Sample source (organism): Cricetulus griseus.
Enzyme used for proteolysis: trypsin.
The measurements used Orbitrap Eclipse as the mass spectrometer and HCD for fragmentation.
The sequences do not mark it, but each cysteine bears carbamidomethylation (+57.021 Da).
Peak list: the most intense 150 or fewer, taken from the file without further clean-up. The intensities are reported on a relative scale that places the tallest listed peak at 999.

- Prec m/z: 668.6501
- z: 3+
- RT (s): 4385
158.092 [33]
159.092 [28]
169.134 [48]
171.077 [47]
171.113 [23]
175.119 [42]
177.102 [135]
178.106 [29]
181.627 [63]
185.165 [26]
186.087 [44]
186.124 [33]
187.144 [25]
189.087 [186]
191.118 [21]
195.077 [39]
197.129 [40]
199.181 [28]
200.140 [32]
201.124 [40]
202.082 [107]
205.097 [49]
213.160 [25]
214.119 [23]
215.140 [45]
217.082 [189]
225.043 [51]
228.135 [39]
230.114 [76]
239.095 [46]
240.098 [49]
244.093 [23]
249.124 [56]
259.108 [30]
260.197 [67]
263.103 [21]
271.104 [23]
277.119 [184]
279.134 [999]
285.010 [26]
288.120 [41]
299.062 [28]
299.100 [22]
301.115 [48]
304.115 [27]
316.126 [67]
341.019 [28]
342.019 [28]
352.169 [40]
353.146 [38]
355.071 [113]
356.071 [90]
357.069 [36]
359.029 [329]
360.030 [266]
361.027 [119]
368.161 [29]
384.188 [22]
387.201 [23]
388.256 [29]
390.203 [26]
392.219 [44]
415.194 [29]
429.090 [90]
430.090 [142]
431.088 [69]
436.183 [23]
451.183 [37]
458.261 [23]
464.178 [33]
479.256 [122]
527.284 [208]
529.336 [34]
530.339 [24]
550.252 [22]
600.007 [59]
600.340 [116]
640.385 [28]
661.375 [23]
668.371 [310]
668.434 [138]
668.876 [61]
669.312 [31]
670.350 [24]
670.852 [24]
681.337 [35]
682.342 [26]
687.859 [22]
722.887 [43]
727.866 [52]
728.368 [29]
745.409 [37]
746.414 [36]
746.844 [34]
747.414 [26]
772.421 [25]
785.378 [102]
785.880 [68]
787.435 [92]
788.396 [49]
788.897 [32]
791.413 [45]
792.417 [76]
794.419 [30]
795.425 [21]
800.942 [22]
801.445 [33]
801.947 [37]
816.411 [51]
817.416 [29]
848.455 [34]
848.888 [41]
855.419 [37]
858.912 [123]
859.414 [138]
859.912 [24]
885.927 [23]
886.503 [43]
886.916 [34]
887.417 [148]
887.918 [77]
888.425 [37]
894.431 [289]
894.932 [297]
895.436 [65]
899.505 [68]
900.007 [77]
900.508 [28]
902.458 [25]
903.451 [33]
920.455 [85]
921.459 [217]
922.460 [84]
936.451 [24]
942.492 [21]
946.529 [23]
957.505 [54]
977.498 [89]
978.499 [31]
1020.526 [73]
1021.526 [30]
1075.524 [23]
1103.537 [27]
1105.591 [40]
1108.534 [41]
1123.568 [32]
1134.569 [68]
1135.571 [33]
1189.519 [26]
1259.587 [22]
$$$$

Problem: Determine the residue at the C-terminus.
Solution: That is lysine (K).

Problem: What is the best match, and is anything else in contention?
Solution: SEAFDDSFKESEMLQLK
Confidence in the match: 99%
Lower-ranked matches: none close

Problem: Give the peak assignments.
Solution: 189.087 [a2] | 217.082 [b2] | 260.197 [y2] | 288.120 [b3] | 388.256 [y3] | 670.350 [y11²⁺] | 670.852 [y11²⁺ isotope] | 727.866 [y12²⁺] | 728.368 [y12²⁺ isotope] | 785.378 [y13²⁺] | 785.880 [y13²⁺ isotope] | 848.455 [y7] | 858.912 [y14²⁺] | 859.414 [y14²⁺ isotope] | 859.912 [y14²⁺ 2nd isotope] | 894.431 [y15²⁺] | 894.932 [y15²⁺ isotope] | 895.436 [y15²⁺ 2nd isotope] | 977.498 [y8] | 978.499 [y8 isotope] | 1105.591 [y9]
Probable second peptide in the scan: SNNVEMDWVLK (2+), giving 202.082 [b2] | 316.126 [b3] | 415.194 [b4] | 791.413 [y6] | 920.455 [y7]